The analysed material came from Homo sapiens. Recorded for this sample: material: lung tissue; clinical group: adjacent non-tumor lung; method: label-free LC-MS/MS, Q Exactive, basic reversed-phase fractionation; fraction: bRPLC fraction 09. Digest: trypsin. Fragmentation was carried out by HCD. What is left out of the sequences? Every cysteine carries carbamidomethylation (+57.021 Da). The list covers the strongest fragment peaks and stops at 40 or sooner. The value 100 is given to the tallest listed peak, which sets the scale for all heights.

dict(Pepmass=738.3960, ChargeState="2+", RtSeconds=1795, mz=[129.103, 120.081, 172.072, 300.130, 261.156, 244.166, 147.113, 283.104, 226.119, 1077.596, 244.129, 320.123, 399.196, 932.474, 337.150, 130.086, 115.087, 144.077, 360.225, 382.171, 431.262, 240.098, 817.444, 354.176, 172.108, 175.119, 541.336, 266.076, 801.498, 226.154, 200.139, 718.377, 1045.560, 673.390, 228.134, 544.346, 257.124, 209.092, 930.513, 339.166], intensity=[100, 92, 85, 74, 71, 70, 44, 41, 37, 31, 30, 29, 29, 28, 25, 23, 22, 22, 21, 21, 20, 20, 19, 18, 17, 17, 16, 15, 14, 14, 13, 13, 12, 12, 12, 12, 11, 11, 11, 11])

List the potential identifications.
#1 [Carbamyl]-QQVFEKELAVNK (confidence 99%)

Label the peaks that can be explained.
[(147.11, "y(1)"), (261.16, "y(2)"), (360.23, "y(3)"), (431.26, "y(4)"), (544.35, "y(5)"), (673.39, "y(6)"), (1077.60, "y(9)"), (172.07, "b(1)"), (300.13, "b(2)"), (399.20, "b(3)"), (129.10, "y(1)-H2O"), (130.09, "y(1)-NH3"), (244.13, "y(2)-NH3"), (283.10, "b(2)-NH3"), (382.17, "b(3)-NH3"), (144.08, "a(1)"), (200.14, "int. QV-CO"), (228.13, "int. QV"), (120.08, "imm F")]

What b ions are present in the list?
b1, b2 and b3.

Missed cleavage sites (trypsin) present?
1, namely after K6.

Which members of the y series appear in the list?
y1, y2, y3, y4, y5, y6 and y9.